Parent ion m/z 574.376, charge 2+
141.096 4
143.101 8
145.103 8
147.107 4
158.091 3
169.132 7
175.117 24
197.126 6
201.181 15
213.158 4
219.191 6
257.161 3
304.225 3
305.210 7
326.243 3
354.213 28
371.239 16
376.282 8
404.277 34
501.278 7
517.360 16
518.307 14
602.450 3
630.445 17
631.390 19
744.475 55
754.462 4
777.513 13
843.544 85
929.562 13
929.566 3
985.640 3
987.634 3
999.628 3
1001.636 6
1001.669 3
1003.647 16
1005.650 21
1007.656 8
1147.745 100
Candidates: {"(itraq8)-VLLFPVR": "99%"}
PTMs: an iTRAQ 8-plex tag on the N-terminus | Monoisotopic mass: 1146.7432 Da | Matched intensity: 63% | Cleavages seen: 5 of 6 | Protein's organism: Thermococcus eurythermalis | Neutral mass: 1146.737 Da | Residues whose order the peaks leave open: P5-V6
Fragment matches:
1147.745 → p
744.475 → y6
404.277 → b1
354.213 → y3-NH3
175.117 → y1
631.390 → y5
630.445 → b3
517.360 → b2
371.239 → y3
518.307 → y4
777.513 → b4
376.282 → a1
501.278 → y4-NH3
305.210 → cleaved tag
169.132 → int. PV-CO
197.126 → int. PV
257.161 → y2-NH3
602.450 → a3
158.091 → y1-NH3

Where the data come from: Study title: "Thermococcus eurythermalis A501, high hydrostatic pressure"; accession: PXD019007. Organism(s): Thermococcus eurythermalis. Quantitative proteomics of the hyperthermophilic, piezophilic archaeon Thermococcus eurythermalis A501 under extreme stresses, here high hydrostatic pressure. Cells grown at 40 MPa (at 85°C and 95°C) were compared with the optimal condition (85°C, pH 7, 2.3% NaCl, 10 MPa), using quadruplicate cultures and 8-plex iTRAQ labelling. Cells lysed in urea/thiourea/CHAPS, reduced, alkylated, acetone precipitated, trypsin digested, 8-plex iTRAQ labelled, pooled, SCX fractionated into 20 fractions; nano-LC C18 35 min gradient, TripleTOF 5600 IDA. Sample conditions: strain: A501; material: cells; medium: Thermococcales rich medium; genome: CP008887-CP008888. Proteolysis: trypsin. Data were collected on TripleTOF 5600.